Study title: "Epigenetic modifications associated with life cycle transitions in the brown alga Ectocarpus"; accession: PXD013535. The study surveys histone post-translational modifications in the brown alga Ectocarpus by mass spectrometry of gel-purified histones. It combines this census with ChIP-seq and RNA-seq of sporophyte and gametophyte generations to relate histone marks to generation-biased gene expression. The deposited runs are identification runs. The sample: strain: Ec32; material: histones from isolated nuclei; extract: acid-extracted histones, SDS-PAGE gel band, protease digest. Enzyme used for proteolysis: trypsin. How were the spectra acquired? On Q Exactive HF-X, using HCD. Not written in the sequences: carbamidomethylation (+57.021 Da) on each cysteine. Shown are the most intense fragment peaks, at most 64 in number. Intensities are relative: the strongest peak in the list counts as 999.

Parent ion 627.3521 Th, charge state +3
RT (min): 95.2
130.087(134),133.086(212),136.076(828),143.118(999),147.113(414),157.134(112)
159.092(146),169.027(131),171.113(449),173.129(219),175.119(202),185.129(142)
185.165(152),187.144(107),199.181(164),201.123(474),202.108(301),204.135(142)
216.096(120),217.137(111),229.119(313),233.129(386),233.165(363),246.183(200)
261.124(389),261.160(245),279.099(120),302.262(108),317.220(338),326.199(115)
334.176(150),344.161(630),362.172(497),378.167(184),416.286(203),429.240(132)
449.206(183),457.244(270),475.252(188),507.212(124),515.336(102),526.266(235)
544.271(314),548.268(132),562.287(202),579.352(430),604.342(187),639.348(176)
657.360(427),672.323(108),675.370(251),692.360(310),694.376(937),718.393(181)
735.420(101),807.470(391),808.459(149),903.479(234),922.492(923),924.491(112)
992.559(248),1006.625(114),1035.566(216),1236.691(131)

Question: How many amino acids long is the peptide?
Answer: It contains 17 residues.

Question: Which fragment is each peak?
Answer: {"y1 +K": 147.113, "y2 +V": 246.183, "y3 +A": 317.220, "y4 +V": 416.286, "y5 +Y": 579.352, "y6 +D": 694.376, "y7 +I": 807.470, "y8 +D": 922.492, "y9 +L": 1035.566, "b2 +AV": 171.113, "y1-NH3": 130.087, "a2": 143.118, "int. YVA": 334.176, "int. PYT-H2O": 344.161, "int. PYT": 362.172, "int. DYV": 378.167, "int. DYVA": 449.206, "int. DIDY": 507.212, "int. PYTIS": 562.287, "int. PYTISL": 675.370, "Imm-Y": 136.076}

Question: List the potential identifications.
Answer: AVPYTISLLDIDYVAVK (prob. 99%)